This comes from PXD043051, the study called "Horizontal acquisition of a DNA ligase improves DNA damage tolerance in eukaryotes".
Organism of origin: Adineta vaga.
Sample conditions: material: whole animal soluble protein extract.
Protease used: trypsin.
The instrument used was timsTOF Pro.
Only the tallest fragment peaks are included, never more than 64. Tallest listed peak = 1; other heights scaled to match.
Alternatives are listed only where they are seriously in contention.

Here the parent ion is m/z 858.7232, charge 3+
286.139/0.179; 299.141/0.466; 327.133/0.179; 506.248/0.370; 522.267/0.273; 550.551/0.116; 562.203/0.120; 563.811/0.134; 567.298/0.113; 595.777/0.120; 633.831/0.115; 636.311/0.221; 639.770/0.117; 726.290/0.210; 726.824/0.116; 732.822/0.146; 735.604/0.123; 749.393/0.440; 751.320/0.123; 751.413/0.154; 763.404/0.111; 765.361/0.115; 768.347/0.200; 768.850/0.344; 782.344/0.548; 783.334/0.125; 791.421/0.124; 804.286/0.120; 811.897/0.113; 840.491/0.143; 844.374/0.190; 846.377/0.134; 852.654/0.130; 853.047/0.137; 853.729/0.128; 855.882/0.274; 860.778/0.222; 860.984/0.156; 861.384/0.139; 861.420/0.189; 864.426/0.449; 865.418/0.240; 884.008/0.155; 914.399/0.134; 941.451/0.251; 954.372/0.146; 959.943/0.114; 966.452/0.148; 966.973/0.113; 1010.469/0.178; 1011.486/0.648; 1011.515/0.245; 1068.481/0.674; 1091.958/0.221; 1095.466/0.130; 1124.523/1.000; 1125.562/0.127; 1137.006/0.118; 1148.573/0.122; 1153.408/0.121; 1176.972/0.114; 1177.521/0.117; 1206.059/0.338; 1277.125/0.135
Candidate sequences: {"YYIDC[Carbamidomethyl]THPVEDGIFDLNAFER": "90%"}
Molecular formula: C116H164N28O37S; Theoretical neutral mass: 2573.1533 Da; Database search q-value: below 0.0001; Residues the ladder does not order: I3-D4, C5-E10, D11-I13, A18-R21
Fragment ions: 286.139 -> internal-DGI, 299.141 -> a2, 327.133 -> b2, 506.248 -> y8^2, 522.267 -> y4, 636.311 -> y5, 639.770 -> b10^2, 749.393 -> y6, 782.344 -> b13^2, 853.047 -> prec-17^3, 855.882 -> b14^2, 864.426 -> y7, 1010.469 -> y17^2, 1011.486 -> y8, 1124.523 -> y19^2, 1206.059 -> y20^2